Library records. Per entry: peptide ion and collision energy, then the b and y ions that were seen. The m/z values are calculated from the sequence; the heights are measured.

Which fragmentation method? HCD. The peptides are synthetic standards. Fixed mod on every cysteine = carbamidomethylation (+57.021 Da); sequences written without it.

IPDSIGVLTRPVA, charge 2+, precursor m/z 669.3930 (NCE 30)
189.123 / 1 (y(2))
211.144 / 8 (b(2))
286.176 / 10 (y(3))
326.171 / 8 (b(3))
413.203 / 25 (b(4))
442.277 / 7 (y(4))
526.287 / 8 (b(5))
526.809 / 3 (b(10)++)
543.325 / 22 (y(5))
583.309 / 2 (b(6))
612.851 / 78 (y(12)++)
624.869 / 6 (b(12)++)
656.409 / 39 (y(6))
682.377 / 8 (b(7))
755.477 / 15 (y(7))
795.461 / 3 (b(8))
812.499 / 100 (y(8))
925.583 / 16 (y(9))
1012.615 / 20 (y(10))
1052.610 / 5 (b(10))
1127.642 / 27 (y(11))
1224.695 / 16 (y(12))

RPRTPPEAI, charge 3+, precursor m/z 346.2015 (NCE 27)
132.102 / 22 (y(1))
203.139 / 5 (y(2))
256.159 / 2 (b(4)++)
304.685 / 3 (b(5)++)
353.211 / 4 (b(6)++)
417.733 / 100 (b(7)++)
453.251 / 27 (b(8)++)
834.458 / 3 (b(7))

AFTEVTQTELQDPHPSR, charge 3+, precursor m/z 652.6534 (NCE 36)
175.119 / 9 (y(1))
219.113 / 16 (b(2))
248.635 / 3 (y(4)++)
262.151 / 3 (y(2))
297.161 / 9 (y(5)++)
320.160 / 8 (b(3))
359.204 / 44 (y(3))
449.203 / 2 (b(4))
475.246 / 2 (y(8)++)
496.263 / 4 (y(4))
539.767 / 2 (y(9)++)
590.291 / 2 (y(10)++)
593.315 / 100 (y(5))
704.844 / 2 (y(12)++)
708.342 / 8 (y(6))
799.378 / 2 (b(14)++)
836.401 / 11 (y(7))
949.485 / 9 (y(8))
1078.528 / 6 (y(9))
1179.575 / 10 (y(10))
1307.634 / 1 (y(11))
1408.682 / 2 (y(12))

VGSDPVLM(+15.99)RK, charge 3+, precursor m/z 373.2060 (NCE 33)
147.113 / 11 (y(1))
157.097 / 10 (b(2))
244.129 / 2 (b(3))
282.170 / 3 (y(4)++)
303.214 / 7 (y(2))
331.705 / 5 (y(5)++)
359.156 / 6 (b(4))
380.231 / 100 (y(6)++)
437.744 / 6 (y(7)++)
450.249 / 18 (y(3))
456.209 / 7 (b(5))
481.260 / 2 (y(8)++)
509.771 / 6 (y(9)++)
563.333 / 67 (y(4))
662.402 / 28 (y(5))
759.455 / 35 (y(6))
874.482 / 3 (y(7))

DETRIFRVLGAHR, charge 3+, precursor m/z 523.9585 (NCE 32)
175.119 / 100 (y(1))
245.077 / 14 (b(2))
277.164 / 5 (y(5)++)
383.215 / 3 (y(3))
404.749 / 3 (y(7)++)
440.236 / 40 (y(4))
459.743 / 29 (b(7)++)
478.283 / 13 (y(8)++)
502.226 / 5 (b(4))
509.277 / 25 (b(8)++)
534.825 / 22 (y(9)++)
553.320 / 25 (y(5))
615.310 / 3 (b(5))
629.849 / 13 (b(11)++)
652.389 / 17 (y(6))
698.378 / 92 (b(12)++)
762.378 / 3 (b(6))

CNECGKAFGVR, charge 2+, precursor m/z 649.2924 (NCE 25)
175.119 / 57 (y(1))
274.187 / 10 (y(2))
275.081 / 62 (b(2))
331.209 / 62 (y(3))
404.123 / 62 (b(3))
447.734 / 33 (y(8)++)
478.277 / 48 (y(4))
512.256 / 29 (y(9)++)
549.314 / 100 (y(5))
564.154 / 29 (b(4))
569.277 / 48 (y(10)++)
621.176 / 10 (b(5))
677.409 / 14 (y(6))
734.431 / 81 (y(7))
820.308 / 24 (b(7))
894.461 / 100 (y(8))
967.376 / 19 (b(8))
1023.504 / 67 (y(9))

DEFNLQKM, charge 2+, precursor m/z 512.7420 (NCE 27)
150.058 / 28 (y(1))
245.077 / 90 (b(2))
278.153 / 51 (y(2))
390.707 / 13 (y(6)++)
392.145 / 11 (b(3))
406.212 / 18 (y(3))
506.188 / 15 (b(4))
519.296 / 23 (y(4))
619.272 / 23 (b(5))
633.339 / 48 (y(5))
747.331 / 6 (b(6))
780.407 / 100 (y(6))
875.426 / 3 (b(7))
909.450 / 2 (y(7))

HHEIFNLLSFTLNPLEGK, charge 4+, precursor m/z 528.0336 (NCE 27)
147.113 / 5 (y(1))
204.134 / 10 (y(2))
272.160 / 26 (y(5)++)
275.125 / 8 (b(2))
329.182 / 12 (y(6)++)
333.177 / 9 (y(3))
389.685 / 46 (b(6)++)
404.168 / 7 (b(3))
446.227 / 50 (b(7)++)
447.231 / 7 (b(11)+++)
502.769 / 23 (b(8)++)
517.252 / 22 (b(4))
543.314 / 100 (y(5))
546.285 / 25 (b(9)++)
657.357 / 56 (y(6))
664.320 / 15 (b(5))
670.343 / 15 (b(11)++)
770.441 / 20 (y(7))
778.363 / 37 (b(6))
871.488 / 12 (y(8))
891.447 / 27 (b(7))
1004.531 / 15 (b(8))
1018.557 / 5 (y(9))
1105.589 / 8 (y(10))

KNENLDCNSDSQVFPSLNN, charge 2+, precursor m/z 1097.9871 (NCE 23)
247.104 / 6 (y(2))
360.188 / 4 (y(3))
447.220 / 1 (y(4))
544.273 / 100 (y(5))
599.315 / 4 (b(5))
691.341 / 40 (y(6))
703.286 / 2 (b(12)++)
714.342 / 4 (b(6))
752.820 / 4 (b(13)++)
790.409 / 3 (y(7))
826.354 / 4 (b(14)++)
874.372 / 2 (b(7))
874.881 / 2 (b(15)++)
918.397 / 2 (b(16)++)
974.939 / 3 (b(17)++)
988.415 / 2 (b(8))
1005.500 / 1 (y(9))
1031.960 / 5 (b(18)++)
1075.447 / 2 (b(9))
1190.474 / 3 (b(10))
1277.506 / 1 (b(11))
1405.565 / 2 (b(12))
1504.633 / 6 (b(13))
1651.702 / 2 (b(14))

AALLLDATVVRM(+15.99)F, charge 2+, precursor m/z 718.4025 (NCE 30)
143.081 / 8 (b(2))
256.166 / 100 (b(3))
313.122 / 6 (y(2))
369.250 / 51 (b(4))
469.223 / 22 (y(3))
482.334 / 8 (b(5))
568.291 / 23 (y(4))
597.361 / 4 (b(6))
667.360 / 17 (y(5))
668.398 / 4 (b(7))
768.407 / 26 (y(6))
839.444 / 28 (y(7))
954.471 / 71 (y(8))
1067.555 / 57 (y(9))
1123.683 / 7 (b(11))
1180.639 / 14 (y(10))